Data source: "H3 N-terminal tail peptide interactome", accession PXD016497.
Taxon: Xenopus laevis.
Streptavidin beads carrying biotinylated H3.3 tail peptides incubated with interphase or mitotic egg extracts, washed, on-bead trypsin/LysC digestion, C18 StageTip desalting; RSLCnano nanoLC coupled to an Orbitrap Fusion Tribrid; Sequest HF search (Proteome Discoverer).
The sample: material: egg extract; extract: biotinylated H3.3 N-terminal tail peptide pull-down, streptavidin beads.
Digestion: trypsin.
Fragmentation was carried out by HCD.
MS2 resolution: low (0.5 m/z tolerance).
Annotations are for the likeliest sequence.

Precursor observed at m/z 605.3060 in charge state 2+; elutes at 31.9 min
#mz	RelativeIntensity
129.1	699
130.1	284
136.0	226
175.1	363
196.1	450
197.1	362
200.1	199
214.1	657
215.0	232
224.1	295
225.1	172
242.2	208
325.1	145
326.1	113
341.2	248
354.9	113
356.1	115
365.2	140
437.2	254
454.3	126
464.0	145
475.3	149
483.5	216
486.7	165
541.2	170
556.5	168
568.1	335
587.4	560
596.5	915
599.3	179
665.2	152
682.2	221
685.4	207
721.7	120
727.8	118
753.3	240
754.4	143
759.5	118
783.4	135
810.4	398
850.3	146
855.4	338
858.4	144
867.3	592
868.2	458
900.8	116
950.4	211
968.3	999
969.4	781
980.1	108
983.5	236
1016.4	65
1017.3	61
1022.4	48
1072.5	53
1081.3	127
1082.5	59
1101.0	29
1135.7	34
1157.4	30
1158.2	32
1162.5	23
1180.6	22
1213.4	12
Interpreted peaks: y1 +R 175.1 | y3 +YV 437.2 | y4 +M 568.1 | y5 +N 682.2 | y6 +A 753.3 | y7 +G 810.4 | y8 +G 867.3 | y9 +T 968.3 | y10 +L 1081.3 | y10^2+ 541.2 | y5-NH3 665.2 | y8-NH3 850.3 | y9-H2O 950.4 | b2-H2O 224.1 | b3-H2O 325.1 | a2 214.1 | p-H2O^2+ 596.5 | imm. Y 136.0 | y6 isotope 754.4 | y9 isotope 969.4 | y10 isotope 1082.5
Best candidate: QLTGGANMYVR
Certainty: 99%
Not ruled out: none
Mass error: +0.2 ppm; Intensity explained: 50%; Cleavages seen: 9 of 10; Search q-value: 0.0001; Species: Xenopus laevis; Observed mass: 1208.597 Da; Order not shown by the fragments: Y9-V10